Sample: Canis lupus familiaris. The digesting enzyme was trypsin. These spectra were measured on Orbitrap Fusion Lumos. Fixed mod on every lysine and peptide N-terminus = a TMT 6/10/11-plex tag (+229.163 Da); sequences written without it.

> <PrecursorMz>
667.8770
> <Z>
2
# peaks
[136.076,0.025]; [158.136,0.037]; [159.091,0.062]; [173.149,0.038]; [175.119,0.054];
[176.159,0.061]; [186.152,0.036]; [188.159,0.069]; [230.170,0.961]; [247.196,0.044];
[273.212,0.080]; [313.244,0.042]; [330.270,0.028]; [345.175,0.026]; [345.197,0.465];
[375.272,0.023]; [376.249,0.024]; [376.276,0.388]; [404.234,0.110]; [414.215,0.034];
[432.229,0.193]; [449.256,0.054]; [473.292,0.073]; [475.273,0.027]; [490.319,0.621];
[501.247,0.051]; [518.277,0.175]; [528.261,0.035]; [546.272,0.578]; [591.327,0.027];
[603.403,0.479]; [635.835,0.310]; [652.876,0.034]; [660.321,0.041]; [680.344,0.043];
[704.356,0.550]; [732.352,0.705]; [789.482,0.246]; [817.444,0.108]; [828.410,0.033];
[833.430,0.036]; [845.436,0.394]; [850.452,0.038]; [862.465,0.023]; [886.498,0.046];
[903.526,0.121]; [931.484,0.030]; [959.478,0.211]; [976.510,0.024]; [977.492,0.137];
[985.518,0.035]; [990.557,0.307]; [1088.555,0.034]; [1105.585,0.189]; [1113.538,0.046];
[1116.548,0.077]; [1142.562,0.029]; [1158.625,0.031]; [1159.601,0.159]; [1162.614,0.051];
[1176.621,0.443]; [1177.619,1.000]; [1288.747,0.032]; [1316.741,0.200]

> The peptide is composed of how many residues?
Residues: 7.

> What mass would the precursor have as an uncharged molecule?
Computed: 1333.739 Da. Method: (m/z − 1.00728) × 2.

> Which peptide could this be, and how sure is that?
1) DSNWINK, probability 99%

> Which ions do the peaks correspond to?
230.170 is tag ion; 732.352 is b4; 490.319 is y2; 546.272 is b3; 704.356 is a4; 603.403 is y3; 345.197 is b1; 845.436 is b5; 376.276 is y1; 990.557 is y6; 789.482 is y4; 959.478 is b6; 432.229 is b2; 518.277 is a3; 903.526 is y5; 404.234 is a2; 817.444 is a5; 473.292 is y2-NH3; 159.091 is immonium W; 501.247 is internal SNWI; 886.498 is y5-NH3; 528.261 is b3-H2O; 414.215 is b2-H2O; 828.410 is b5-NH3; 931.484 is a6

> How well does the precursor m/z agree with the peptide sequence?
By calculation the m/z is 667.8771, which means an error of -0.1 ppm.

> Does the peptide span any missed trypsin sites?
None were missed.